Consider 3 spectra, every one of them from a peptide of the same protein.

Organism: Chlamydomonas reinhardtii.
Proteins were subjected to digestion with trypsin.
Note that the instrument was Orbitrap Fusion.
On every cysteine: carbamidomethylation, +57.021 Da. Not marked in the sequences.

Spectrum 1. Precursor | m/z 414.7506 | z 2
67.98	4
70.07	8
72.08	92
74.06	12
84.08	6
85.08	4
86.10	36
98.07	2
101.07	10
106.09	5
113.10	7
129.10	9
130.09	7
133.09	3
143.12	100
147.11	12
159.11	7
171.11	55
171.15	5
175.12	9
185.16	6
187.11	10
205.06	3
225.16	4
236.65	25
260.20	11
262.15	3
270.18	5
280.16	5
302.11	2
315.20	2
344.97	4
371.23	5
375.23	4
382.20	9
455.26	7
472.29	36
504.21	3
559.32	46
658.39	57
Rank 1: AVVSPLSR
How sure: confident
Peak annotations:
67.98	4	?
70.07	8	imm(P)
72.08	92	imm(V)
74.06	12	?
84.08	6	?
85.08	4	?
86.10	36	imm(L/I)
98.07	2	?
101.07	10	?
106.09	5	?
113.10	7	?
129.10	9	?
130.09	7	?
133.09	3	?
143.12	100	a(2)
147.11	12	?
159.11	7	int(VS-CO)
171.11	55	b(2)
171.15	5	?
175.12	9	y(1)
185.16	6	?
187.11	10	int(VS)
205.06	3	?
225.16	4	?
236.65	25	y(4)^2
260.20	11	?
262.15	3	y(2)
270.18	5	b(3)
280.16	5	y(5)^2
302.11	2	?
315.20	2	?
344.97	4	?
371.23	5	?
375.23	4	y(3)
382.20	9	?
455.26	7	y(4)-NH3
472.29	36	y(4)
504.21	3	?
559.32	46	y(5)
658.39	57	y(6)

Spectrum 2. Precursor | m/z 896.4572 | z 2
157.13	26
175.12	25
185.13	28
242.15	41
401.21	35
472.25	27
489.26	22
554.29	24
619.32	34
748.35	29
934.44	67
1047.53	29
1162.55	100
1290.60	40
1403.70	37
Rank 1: ALGFLQDLWEFAPER
How sure: confident
Peak annotations:
157.13	26	a(2)
175.12	25	y(1)
185.13	28	b(2)
242.15	41	b(3)
401.21	35	y(3)
472.25	27	y(4)
489.26	22	?
554.29	24	?
619.32	34	y(5)
748.35	29	y(6)
934.44	67	y(7)
1047.53	29	y(8)
1162.55	100	y(9)
1290.60	40	y(10)
1403.70	37	y(11)

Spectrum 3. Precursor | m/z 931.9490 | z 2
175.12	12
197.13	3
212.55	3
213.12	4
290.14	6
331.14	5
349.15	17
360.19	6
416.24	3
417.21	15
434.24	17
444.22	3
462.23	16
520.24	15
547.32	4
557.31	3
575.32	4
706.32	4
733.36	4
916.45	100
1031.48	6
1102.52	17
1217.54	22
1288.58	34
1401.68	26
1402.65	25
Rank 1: SGFGLLADADPLWTEDR
How sure: confident
Peak annotations:
175.12	12	y(1)
197.13	3	?
212.55	3	?
213.12	4	?
290.14	6	y(2)
331.14	5	b(4)-H2O
349.15	17	b(4)
360.19	6	?
416.24	3	?
417.21	15	?
434.24	17	a(5)
444.22	3	b(5)-H2O
462.23	16	b(5)
520.24	15	y(4)
547.32	4	?
557.31	3	b(6)-H2O
575.32	4	b(6)
706.32	4	y(5)
733.36	4	?
916.45	100	y(7)
1031.48	6	y(8)
1102.52	17	y(9)
1217.54	22	y(10)
1288.58	34	y(11)
1401.68	26	y(12)
1402.65	25	?

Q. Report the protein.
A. Phosphoglycerate mutase (CHLRE_06g293150v5, A0A2K3DQE1).

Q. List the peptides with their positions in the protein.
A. AVVSPLSR (177-184), SGFGLLADADPLWTEDR (263-279), ALGFLQDLWEFAPER (289-303).

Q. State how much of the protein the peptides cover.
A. Coverage by residue: 40 of 350 (11%).